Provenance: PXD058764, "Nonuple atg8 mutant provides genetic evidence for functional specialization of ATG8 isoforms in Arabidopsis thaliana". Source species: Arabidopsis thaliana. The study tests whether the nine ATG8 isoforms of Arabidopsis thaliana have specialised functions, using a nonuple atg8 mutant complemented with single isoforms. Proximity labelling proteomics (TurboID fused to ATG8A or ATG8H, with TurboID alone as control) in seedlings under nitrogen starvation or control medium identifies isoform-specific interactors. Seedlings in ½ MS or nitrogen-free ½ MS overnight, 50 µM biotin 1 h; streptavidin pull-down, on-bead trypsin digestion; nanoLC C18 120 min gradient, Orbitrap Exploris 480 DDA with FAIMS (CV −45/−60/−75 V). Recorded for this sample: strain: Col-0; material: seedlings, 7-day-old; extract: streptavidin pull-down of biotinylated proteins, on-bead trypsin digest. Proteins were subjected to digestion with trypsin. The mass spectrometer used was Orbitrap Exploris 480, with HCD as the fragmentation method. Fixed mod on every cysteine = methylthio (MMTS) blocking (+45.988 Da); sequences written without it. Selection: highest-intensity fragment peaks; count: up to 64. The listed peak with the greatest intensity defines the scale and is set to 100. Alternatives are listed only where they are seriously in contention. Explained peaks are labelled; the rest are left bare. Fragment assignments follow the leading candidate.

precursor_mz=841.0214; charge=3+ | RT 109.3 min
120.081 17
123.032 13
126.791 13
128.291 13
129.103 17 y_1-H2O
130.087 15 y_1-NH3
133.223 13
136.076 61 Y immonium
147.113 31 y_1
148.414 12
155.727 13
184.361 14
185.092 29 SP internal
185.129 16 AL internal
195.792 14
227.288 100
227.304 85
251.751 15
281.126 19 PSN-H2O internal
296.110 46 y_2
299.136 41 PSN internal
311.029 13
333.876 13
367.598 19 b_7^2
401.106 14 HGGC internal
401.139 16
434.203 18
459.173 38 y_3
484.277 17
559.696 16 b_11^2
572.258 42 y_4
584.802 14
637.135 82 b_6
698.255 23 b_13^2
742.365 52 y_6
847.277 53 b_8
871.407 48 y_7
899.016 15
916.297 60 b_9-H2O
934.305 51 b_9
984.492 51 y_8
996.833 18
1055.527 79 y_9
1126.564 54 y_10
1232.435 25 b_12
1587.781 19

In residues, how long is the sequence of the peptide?
It contains 23 residues.

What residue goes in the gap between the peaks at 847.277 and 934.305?
Subtraction gives 87.028, which matches the residue mass of serine (S) (87.032).

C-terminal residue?
Lysine (K).

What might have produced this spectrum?
CSHGGCPISPSNYAALEGILYCK
Match probability: 0.99